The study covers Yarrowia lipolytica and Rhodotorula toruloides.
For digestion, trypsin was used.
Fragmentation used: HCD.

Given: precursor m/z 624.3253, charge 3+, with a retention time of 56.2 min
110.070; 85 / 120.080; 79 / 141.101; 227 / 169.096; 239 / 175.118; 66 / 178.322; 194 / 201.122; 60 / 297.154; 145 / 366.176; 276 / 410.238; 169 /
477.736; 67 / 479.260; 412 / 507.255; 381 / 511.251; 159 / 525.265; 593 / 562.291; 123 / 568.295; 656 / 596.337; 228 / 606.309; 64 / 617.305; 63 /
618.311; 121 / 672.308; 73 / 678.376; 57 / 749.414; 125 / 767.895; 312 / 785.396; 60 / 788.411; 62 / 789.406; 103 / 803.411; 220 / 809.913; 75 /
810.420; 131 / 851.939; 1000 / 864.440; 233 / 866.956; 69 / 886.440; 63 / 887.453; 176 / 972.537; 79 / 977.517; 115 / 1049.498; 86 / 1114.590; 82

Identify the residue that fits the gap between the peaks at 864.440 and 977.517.
Gap 113.077: leucine or isoleucine (L/I), residue mass 113.084.

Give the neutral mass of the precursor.
Result 1869.954 Da; calc: (m/z − 1.00728) × 3.

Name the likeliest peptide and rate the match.
PAPATTFAHLDATTTLSR
Estimated confidence: 0.99

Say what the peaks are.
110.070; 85 Imm-H / 120.080; 79 Imm-F / 141.101; 227 a2 / 169.096; 239 b2 / 175.118; 66 y1 / 178.322; 194 ? / 201.122; 60 int(LS) / 297.154; 145 ? / 366.176; 276 int(HLD) / 410.238; 169 ? /
477.736; 67 ? / 479.260; 412 ? / 507.255; 381 ? / 511.251; 159 ? / 525.265; 593 ? / 562.291; 123 ? / 568.295; 656 y16³⁺ / 596.337; 228 ? / 606.309; 64 ? / 617.305; 63 ? /
618.311; 121 ? / 672.308; 73 ? / 678.376; 57 y6 / 749.414; 125 y7 / 767.895; 312 y14²⁺ / 785.396; 60 ? / 788.411; 62 ? / 789.406; 103 ? / 803.411; 220 y15²⁺ / 809.913; 75 ? /
810.420; 131 ? / 851.939; 1000 y16²⁺ / 864.440; 233 y8 / 866.956; 69 ? / 886.440; 63 ? / 887.453; 176 y17²⁺ / 972.537; 79 ? / 977.517; 115 y9 / 1049.498; 86 ? / 1114.590; 82 y10